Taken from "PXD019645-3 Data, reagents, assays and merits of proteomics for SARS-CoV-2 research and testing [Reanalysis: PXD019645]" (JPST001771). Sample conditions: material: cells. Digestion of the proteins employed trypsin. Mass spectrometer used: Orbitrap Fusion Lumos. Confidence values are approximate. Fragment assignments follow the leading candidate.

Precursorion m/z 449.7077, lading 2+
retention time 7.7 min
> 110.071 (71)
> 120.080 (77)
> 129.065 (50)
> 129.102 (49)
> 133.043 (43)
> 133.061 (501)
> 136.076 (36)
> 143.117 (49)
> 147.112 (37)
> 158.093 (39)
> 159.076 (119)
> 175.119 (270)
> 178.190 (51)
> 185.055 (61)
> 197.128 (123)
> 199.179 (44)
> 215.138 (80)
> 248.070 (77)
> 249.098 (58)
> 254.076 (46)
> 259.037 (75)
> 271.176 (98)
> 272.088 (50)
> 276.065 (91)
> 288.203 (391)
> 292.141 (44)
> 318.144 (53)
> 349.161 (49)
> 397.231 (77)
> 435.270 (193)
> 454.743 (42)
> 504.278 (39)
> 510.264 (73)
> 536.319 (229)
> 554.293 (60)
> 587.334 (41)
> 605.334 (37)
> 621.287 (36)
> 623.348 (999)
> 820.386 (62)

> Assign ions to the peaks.
- 175.119: y1 +R
- 288.203: y2 +L
- 435.270: y3 +F
- 536.319: y4 +T
- 623.348: y5 +S
- 276.065: b2 +DC[Carbamidomethyl]
- 158.093: y1-17
- 271.176: y2-17
- 605.334: y5-18
- 248.070: a2
- 120.080: immonium F
- 133.043: immonium C(cam)

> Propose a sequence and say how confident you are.
DC[Carbamidomethyl]STFLR
Reliability: high, 99%
Not ruled out: none in contention

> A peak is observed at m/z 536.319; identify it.
m/z 536.319, ion y4, the last 4 residues (TFLR), charge 1+.

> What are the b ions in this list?
b2.

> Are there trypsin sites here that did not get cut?
The peptide contains none.